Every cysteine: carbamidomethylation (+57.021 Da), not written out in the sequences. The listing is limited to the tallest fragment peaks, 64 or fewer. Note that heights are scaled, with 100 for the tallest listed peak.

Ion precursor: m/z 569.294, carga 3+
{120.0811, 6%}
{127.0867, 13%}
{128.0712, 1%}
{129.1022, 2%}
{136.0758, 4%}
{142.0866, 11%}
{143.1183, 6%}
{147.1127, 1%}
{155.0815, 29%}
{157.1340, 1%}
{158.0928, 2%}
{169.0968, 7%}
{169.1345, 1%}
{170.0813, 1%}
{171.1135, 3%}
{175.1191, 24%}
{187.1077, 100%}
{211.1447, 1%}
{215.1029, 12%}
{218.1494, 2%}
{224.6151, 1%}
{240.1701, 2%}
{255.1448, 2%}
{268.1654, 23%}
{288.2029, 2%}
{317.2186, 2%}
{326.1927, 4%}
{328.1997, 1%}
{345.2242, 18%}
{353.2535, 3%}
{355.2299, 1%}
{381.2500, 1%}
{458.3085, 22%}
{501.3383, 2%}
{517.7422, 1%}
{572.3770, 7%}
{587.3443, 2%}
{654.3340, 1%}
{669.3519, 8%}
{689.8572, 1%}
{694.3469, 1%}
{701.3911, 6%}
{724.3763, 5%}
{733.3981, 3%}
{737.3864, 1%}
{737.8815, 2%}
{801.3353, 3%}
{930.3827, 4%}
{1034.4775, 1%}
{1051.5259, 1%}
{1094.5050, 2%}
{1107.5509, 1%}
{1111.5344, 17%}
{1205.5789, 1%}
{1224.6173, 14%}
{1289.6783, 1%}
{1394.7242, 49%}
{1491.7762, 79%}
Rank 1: DVPGLLGTTENELGIR + a sodium ion in place of a proton (+21.982 Da) (site open) (probable, 90%)
Precursor neutral mass: 1704.860 Da
Peak identities: 175.1191 is y1 | 288.2029 is y2 | 345.2242 is y3 | 458.3085 is y4 | 701.3911 is y6 | 1111.5344 is y10 | 1224.6173 is y11 | 669.3519 is y12^2 | 1394.7242 is y13 | 1491.7762 is y14 | 215.1029 is b2 | 158.0928 is y1-NH3 | 328.1997 is y3-NH3 | 1094.5050 is y10-NH3 | 737.3864 is y14-H2O^2 | 737.8815 is y14-NH3^2 | 187.1077 is a2 | 127.0867 is PG-CO internal | 143.1183 is GL-CO internal | 155.0815 is PG internal | 171.1135 is GL internal | 268.1654 is PGL internal | 381.2500 is PGLL internal

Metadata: The biological source of the sample is Verticillium dahliae JR2. Conditions of this sample: strain: JR2; material: mycelium; medium: potato dextrose medium; time: 5 days growth; extract: GFP-Trap pull-down eluate. The digesting enzyme was trypsin. Mass spectrometer: Q Exactive HF. Fragment m/z values are singly charged equivalents where a charge could be assigned, and as recorded otherwise.